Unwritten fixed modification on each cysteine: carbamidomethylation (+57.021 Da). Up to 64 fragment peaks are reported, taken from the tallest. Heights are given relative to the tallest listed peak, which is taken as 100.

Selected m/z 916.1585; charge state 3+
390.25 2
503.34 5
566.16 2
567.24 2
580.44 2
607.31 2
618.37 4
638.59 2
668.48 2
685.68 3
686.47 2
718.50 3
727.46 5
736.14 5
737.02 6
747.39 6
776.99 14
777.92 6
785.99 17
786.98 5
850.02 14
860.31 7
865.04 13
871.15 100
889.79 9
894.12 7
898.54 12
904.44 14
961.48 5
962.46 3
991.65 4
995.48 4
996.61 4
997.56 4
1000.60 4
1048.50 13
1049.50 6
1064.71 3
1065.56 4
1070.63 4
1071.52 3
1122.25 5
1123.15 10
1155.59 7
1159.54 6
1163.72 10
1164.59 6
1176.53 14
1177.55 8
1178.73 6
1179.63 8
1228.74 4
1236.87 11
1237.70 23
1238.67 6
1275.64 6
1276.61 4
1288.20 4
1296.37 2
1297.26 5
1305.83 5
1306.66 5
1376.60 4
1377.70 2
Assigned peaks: 390.25 = y3 +K[Label:13C(6)15N(2)]VK[Label:13C(6)15N(2)]; 503.34 = y4 +I; 618.37 = y5 +D; 747.39 = y6 +E; 961.48 = y8 +TI; 1048.50 = y9 +S; 1176.53 = y10 +Q; 1275.64 = y11 +V; 1376.60 = y12 +T; 1070.63 = y18^2+; 1163.72 = y20^2+ +GE; 1236.87 = y21^2+ +F; 871.15 = y22^3+ +H; 607.31 = b5; 685.68 = b11^2+; 785.99 = b13^2+ +TV; 850.02 = b14^2+ +Q; 1000.60 = b17^2+ +STI; 1159.54 = y10-17; 776.99 = b13-18^2+; 962.46 = y8 isotope; 1049.50 = y9 isotope; 1177.55 = y10 isotope; 1276.61 = y11 isotope; 1377.70 = y12 isotope
Top hit: K[Label:13C(6)15N(2)]HFGEFFNLNQTVQSTIEDIK[Label:13C(6)15N(2)]VK[Label:13C(6)15N(2)]
Probability: 99%
Runners-up: none
Modifications: a heavy SILAC label on K1, a heavy SILAC label on K21 and a heavy SILAC label on K23 | Chemical formula: C106[13C]18H192N26[15N]6O37 | Theoretical neutral mass: 2745.4552 Da | Error: -0.6 ppm | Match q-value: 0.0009 | Species: Homo sapiens | Order not fixed by the main ion series: G4-E5, F6-Q11, T16-I17, K21-K23

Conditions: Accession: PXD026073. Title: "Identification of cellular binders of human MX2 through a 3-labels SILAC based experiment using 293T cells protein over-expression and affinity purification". Sample origin: Homo sapiens. Sample details: strain: 293T; material: cell lysate; extract: streptavidin affinity purification. Digestion of the proteins employed trypsin. Spectra were acquired on LTQ Orbitrap Velos. Fragment tolerance: 0.5 m/z.